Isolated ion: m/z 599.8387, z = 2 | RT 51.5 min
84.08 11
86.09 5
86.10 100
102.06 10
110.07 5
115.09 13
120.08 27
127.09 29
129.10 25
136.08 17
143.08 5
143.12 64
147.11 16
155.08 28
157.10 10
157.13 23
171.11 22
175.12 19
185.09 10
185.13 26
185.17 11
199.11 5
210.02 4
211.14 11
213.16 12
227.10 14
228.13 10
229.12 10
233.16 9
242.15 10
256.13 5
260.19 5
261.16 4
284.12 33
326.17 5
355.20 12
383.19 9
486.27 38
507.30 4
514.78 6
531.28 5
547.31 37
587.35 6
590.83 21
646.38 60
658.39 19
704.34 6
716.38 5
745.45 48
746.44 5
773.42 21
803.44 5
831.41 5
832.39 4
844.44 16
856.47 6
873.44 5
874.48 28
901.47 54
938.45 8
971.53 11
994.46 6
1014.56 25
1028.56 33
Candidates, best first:
* LALGADAVEAIR (prob. 90%)
Molecular formula: C52H91N15O17; Theoretical neutral mass: 1197.6717 Da; Precursor mass error: -7.4 ppm; Share of listed intensity explained: 31%; Protein: Short-chain dehydrogenase/reductase SDR (RAM_24760, A0A9R0NZF3); Protein positions: 245-256; Protein's organism: Amycolatopsis mediterranei; Order taken from the database: L1-A2, V8-I11
Interpreted peaks: 86.10 is immonium L/I | 102.06 is immonium E | 157.13 is a2 | 175.12 is y1 | 185.13 is b2 | 242.15 is internal-ALG | 587.35 is y5 | 590.83 is p-H2O^2 | 658.39 is y6 | 773.42 is y7 | 844.44 is y8 | 901.47 is y9 | 1014.56 is y10

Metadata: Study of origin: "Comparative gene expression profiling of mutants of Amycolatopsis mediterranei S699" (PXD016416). Organism of origin: Amycolatopsis mediterranei S699. Recorded for this sample: material: cells. Digestion: trypsin. The data come from Q Exactive.